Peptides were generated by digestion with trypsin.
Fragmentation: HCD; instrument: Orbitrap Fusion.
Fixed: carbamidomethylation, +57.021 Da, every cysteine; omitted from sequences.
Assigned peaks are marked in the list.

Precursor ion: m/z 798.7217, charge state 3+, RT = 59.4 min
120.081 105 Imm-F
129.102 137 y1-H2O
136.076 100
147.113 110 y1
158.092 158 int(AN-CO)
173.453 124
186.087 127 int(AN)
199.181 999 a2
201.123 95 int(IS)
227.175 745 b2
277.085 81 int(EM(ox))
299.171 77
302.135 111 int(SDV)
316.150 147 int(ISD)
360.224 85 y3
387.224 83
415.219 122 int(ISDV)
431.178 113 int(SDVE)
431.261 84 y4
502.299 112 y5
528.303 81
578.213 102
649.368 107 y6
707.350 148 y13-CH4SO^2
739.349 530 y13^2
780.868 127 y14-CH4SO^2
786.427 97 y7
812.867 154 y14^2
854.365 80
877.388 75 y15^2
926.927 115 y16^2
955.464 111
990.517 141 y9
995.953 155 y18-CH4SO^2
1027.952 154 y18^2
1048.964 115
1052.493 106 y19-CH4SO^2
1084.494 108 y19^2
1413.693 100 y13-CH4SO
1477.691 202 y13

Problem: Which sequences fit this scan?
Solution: IIISDVEM(ox)PQM(ox)DGFHFAANVK
Estimated confidence: secure, 99%